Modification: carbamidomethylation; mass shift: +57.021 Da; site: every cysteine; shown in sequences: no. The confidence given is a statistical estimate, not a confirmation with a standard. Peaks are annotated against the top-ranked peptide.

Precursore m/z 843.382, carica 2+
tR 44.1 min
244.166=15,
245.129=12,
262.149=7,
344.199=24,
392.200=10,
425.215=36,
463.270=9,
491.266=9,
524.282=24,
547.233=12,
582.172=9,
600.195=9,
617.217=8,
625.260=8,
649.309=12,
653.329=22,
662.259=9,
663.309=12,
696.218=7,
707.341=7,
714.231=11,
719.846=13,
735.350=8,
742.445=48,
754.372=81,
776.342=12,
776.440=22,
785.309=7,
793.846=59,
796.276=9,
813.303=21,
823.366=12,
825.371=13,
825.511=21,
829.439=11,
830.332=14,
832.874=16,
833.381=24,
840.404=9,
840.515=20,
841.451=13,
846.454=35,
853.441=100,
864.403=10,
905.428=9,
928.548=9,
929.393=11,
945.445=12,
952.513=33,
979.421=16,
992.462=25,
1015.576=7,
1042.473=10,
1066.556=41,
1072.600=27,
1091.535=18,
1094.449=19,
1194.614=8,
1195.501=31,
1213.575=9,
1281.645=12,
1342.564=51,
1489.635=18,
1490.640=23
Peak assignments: 244.17 = y2; 344.20 = b3; 392.20 = internal PFF; 463.27 = a4; 491.27 = b4; 707.34 = b6; 735.35 = y7; 793.85 = y14(2+); 864.40 = y8; 979.42 = y9; 1094.45 = y10; 1195.50 = y11; 1342.56 = y12; 1489.64 = y13; 1490.64 = y13 13C
Call: VPFFTDDEESSSTPK - firm
PTMs: none
Molecular formula: C74H108N16O29
Bond coverage: 9 of 14
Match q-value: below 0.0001
Precursor neutral mass: 1684.749 Da
Order taken from the database: E9-T13, P14-K15

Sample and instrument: Material from Arabidopsis thaliana was analysed. Sample conditions: extract: IgG bead affinity purification, in-gel tryptic digest. The peptides result from digestion with trypsin. Recorded on maXis.